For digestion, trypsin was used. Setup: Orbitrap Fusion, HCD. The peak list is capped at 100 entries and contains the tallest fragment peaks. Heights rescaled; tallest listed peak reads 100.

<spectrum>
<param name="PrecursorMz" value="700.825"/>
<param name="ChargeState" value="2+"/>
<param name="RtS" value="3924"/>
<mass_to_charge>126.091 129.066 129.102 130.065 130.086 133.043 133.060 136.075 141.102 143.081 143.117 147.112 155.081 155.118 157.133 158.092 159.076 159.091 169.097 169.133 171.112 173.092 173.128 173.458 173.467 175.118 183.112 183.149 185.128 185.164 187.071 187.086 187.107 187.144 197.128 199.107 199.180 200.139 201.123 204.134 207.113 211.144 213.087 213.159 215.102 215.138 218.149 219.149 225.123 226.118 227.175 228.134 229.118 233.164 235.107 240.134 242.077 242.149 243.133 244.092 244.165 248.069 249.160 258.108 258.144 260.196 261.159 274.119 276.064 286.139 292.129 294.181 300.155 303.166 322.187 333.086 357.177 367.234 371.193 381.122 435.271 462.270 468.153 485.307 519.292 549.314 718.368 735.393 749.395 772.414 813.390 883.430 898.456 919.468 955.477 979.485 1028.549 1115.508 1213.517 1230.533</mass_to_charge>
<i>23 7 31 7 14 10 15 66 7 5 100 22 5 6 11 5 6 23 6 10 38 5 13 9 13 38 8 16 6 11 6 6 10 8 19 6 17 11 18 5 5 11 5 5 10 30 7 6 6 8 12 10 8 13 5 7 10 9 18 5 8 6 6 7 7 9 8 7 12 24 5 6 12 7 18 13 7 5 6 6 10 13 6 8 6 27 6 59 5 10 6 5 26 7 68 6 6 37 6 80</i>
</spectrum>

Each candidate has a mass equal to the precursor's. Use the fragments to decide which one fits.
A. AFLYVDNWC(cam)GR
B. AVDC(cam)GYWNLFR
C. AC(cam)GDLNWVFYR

B: AVDC(cam)GYWNLFR.

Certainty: 99%
Marked peaks: 175.12: y1; 322.19: y2; 435.27: y3; 549.31: y4; 735.39: y5; 898.46: y6; 955.48: y7; 1115.51: y8; 1230.53: y9; 171.11: b2; 286.14: b3; 158.09: y1-NH3; 718.37: y5-NH3; 1213.52: y9-NH3; 143.12: a2; 258.14: a3; 187.11: int(VD-CO); 200.14: int(NL-CO); 215.10: int(VD); 228.13: int(NL); 233.16: int(LF-CO); 248.07: int(DC(cam)-CO); 261.16: int(LF); 276.06: int(DC(cam)); 333.09: int(DC(cam)G); 381.12: int(C(cam)GY); 133.04: Imm-C(cam); 136.08: Imm-Y; 159.09: Imm-W